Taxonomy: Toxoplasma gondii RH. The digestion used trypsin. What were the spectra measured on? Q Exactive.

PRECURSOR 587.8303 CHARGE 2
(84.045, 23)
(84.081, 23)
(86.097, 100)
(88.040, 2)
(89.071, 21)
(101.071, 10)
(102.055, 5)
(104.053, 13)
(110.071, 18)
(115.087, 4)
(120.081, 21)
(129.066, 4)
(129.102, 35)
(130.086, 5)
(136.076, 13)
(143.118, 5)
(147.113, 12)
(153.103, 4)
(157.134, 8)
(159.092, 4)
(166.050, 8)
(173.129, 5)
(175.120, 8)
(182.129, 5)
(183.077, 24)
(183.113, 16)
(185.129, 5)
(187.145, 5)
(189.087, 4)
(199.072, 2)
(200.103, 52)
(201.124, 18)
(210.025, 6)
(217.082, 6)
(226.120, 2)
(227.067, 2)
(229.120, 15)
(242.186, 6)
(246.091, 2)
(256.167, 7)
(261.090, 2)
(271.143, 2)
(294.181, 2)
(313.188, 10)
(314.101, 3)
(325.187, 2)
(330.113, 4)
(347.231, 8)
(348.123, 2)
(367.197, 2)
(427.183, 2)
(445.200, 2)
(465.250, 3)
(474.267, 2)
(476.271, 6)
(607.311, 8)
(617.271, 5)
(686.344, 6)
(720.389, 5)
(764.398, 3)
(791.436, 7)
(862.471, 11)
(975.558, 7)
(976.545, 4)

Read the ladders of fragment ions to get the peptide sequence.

Precursor: m/z 587.8303; charge: 2+; neutral mass: 1173.646 Da.

The y ions, taken from the C-terminus, build up from water plus a proton (19.018):
y1 147.113: +128.095 = K
y3 347.231: +200.118 = a mass that would fit L/I + S, or T + V
y4 476.271: +129.040 = E
y5 607.311: +131.040 = M
y6 720.389: +113.078 = L/I
y7 791.436: +71.047 = A
y8 862.471: +71.035 = A
y9 975.558: +113.087 = L/I
MH+ minus the last y ion: 199.10 = a mass that would fit A + Q

We read the b series from the N-terminus, starting from a proton (1.007):
b2 200.103: +199.096 = a mass that would fit A + Q
b3 313.188: +113.085 = L/I

From these steps alone: (199.096 Da)LAALME(200.118 Da)K. L = Leu or Ile.

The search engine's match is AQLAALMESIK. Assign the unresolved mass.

AQ accounts for the 199.096 gap (calc. 199.096).
SI accounts for the 200.118 gap (calc. 200.116).
Whole peptide: calculated 1173.643 Da, measured 1173.646.

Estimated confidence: confident, 99%
Peak annotations: 84.045 = imm E-H2O; 84.081 = imm K-NH3; 86.097 = imm L/I; 101.071 = imm Q; 102.055 = imm E; 104.053 = imm M; 129.102 = y1-H2O; 130.086 = y1-NH3; 147.113 = y1; 157.134 = internal LA-CO; 173.129 = internal SI-CO; 183.077 = b2-NH3; 183.113 = internal SI-H2O; 185.129 = internal LA; 189.087 = internal ES-CO; 199.072 = internal ES-H2O; 200.103 = b2; 201.124 = internal SI; 217.082 = internal ES; 242.186 = y2-H2O; 256.167 = internal LAA; 261.090 = internal ME; 313.188 = b3; 330.113 = internal MES-H2O; 347.231 = y3; 348.123 = internal MES; 367.197 = b4-NH3; 476.271 = y4; 607.311 = y5; 720.389 = y6; 791.436 = y7; 862.471 = y8; 975.558 = y9